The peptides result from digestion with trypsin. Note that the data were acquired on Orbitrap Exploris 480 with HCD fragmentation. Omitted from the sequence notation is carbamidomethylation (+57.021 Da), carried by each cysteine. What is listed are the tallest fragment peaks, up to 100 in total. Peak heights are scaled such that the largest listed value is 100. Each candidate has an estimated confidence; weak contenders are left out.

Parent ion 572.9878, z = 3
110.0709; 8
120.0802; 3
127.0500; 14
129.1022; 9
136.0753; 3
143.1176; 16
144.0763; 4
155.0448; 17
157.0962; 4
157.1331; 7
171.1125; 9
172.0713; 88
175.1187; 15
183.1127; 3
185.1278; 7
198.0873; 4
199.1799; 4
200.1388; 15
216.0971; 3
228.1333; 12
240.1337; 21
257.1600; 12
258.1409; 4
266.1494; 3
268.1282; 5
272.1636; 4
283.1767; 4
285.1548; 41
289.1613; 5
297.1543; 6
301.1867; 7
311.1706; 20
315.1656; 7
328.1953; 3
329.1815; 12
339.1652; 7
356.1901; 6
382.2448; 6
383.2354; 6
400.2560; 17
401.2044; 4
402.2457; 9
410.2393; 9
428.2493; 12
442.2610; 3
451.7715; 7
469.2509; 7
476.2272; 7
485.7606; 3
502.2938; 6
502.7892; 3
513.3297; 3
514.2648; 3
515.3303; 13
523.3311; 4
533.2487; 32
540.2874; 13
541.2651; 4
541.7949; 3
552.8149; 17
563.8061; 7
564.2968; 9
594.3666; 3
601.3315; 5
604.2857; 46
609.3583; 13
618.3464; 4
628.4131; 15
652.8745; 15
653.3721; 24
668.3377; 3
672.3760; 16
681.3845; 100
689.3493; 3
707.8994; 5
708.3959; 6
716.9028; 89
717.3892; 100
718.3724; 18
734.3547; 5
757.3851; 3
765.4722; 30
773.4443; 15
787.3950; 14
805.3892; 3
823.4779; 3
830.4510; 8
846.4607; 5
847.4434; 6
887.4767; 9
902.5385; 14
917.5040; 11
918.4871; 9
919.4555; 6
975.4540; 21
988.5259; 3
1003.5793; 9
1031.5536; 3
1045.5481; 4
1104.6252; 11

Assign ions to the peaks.
y1 +R (175.1187); y2 +N (289.1613); y3 +I (402.2457); y4 +I (515.3303); y5 +L (628.4131); y6 +H (765.4722); y6++ (383.2354); y7 +H (902.5385); y7++ (451.7715); y8 +T (1003.5793); y8++ (502.2938); y9 +T (1104.6252); y9++ (552.8149); y10++ +I (609.3583); y11++ +S (652.8745); y12++ +G (681.3845); y13++ +A (716.9028); y14++ +L (773.4443); b2 +GN (172.0713); b3 +L (285.1548); b4 +A (356.1901); y12-H2O++ (672.3760); y13-H2O++ (707.8994); y13-NH3++ (708.3959); b2-NH3 (155.0448); b3-NH3 (268.1282); b4-NH3 (339.1652); a2 (144.0763); a3 (257.1600); a4 (328.1953); internal LA-CO (157.1331); internal LA (185.1278); internal AGS-H2O (198.0873); internal NL-CO (200.1388); internal AGS (216.0971); internal NL (228.1333); internal LAGS (329.1815); imm(H) (110.0709)

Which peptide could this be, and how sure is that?
GNLAGSITTHHLIINR [confident]
Another precursor seems to contribute: VGTGIIAGGPM(ox)R (2+, m/z 572.81): b2 (157.0962); b4 (315.1656); b5 (428.2493); y4 (476.2272); y5 (533.2487); y6 (604.2857); y8 (830.4510); y9 (887.4767); y10 (988.5259); y11 (1045.5481)